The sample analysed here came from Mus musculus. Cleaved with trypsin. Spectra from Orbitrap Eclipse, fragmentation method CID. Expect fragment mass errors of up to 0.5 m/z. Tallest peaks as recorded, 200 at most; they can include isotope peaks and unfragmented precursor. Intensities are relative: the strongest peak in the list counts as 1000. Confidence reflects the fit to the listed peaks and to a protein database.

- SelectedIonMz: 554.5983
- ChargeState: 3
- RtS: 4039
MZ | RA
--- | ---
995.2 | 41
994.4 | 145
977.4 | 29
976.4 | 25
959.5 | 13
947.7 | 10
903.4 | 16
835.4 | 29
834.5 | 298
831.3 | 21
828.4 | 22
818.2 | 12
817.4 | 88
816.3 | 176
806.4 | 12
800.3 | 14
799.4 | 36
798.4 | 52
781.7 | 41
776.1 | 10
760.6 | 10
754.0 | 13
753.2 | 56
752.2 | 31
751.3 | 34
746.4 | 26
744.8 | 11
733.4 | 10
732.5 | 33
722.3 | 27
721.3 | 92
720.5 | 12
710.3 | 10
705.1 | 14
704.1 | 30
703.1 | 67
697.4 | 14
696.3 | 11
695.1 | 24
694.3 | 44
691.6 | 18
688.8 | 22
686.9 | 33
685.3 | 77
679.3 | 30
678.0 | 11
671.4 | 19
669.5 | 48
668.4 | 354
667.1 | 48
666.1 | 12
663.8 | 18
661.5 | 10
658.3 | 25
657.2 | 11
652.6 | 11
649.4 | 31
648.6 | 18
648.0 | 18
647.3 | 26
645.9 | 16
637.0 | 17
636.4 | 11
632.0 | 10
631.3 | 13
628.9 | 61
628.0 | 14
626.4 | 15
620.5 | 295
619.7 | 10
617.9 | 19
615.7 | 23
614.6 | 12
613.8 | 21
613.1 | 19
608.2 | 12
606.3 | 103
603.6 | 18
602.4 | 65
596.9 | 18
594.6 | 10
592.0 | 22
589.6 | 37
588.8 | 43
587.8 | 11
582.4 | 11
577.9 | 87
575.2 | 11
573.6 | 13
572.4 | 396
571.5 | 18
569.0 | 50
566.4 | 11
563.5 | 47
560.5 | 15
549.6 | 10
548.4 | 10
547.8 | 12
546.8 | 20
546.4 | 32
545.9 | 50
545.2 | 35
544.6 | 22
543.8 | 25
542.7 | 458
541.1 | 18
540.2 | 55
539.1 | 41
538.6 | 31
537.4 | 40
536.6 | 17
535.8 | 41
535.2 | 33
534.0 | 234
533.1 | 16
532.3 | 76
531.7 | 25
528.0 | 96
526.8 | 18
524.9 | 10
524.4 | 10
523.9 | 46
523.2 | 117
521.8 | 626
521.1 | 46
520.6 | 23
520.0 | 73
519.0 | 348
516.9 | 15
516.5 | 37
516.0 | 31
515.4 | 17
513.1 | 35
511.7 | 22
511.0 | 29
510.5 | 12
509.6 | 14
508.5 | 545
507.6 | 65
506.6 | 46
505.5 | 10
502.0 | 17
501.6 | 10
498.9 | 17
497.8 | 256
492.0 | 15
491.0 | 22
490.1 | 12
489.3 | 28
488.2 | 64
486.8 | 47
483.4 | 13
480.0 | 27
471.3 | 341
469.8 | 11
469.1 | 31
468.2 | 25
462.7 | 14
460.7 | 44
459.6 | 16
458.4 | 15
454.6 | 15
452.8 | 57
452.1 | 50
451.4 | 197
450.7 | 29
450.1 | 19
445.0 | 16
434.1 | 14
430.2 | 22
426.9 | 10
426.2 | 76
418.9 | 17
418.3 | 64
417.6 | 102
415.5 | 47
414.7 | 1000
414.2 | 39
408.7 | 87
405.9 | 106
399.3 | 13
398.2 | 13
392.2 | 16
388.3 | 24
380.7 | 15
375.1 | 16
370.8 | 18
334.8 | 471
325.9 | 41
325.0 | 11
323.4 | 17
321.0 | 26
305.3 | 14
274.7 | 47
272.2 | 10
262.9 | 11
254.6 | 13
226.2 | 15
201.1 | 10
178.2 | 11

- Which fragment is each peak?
  451.4 [y1 +K[TMTpro]], 508.5 [y2 +G], 668.4 [y3 +C[Carbamidomethyl]], 334.8 [y3^2+], 828.4 [y4 +C[Carbamidomethyl]], 414.7 [y4^2+], 471.3 [y5^2+ +L], 521.8 [y6^2+ +T], 572.4 [y7^2+ +T], 519.0 [b4], 721.3 [b6 +TT], 834.5 [b7 +L], 417.6 [b7^2+], 994.4 [b8 +C[Carbamidomethyl]], 497.8 [b8^2+], 577.9 [b9^2+ +C[Carbamidomethyl]], 606.3 [b10^2+ +G], 816.3 [b7-H2O], 408.7 [b7-H2O^2+], 405.9 [b3 or y4-H2O^2+], 509.6 [y2 isotope], 520.0 [b4 isotope], 669.5 [y3 isotope], 722.3 [b6 isotope], 817.4 [b7-H2O isotope], 835.4 [b7 isotope], 995.2 [b8 isotope]

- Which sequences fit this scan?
  NC[Carbamidomethyl]MLTTLC[Carbamidomethyl]C[Carbamidomethyl]GK[TMTpro]
Confidence: 0.99

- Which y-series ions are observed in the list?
  y1, y2, y3, y4, y5, y6 and y7.

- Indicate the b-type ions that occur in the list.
  b4, b6, b7, b8, b9 and b10.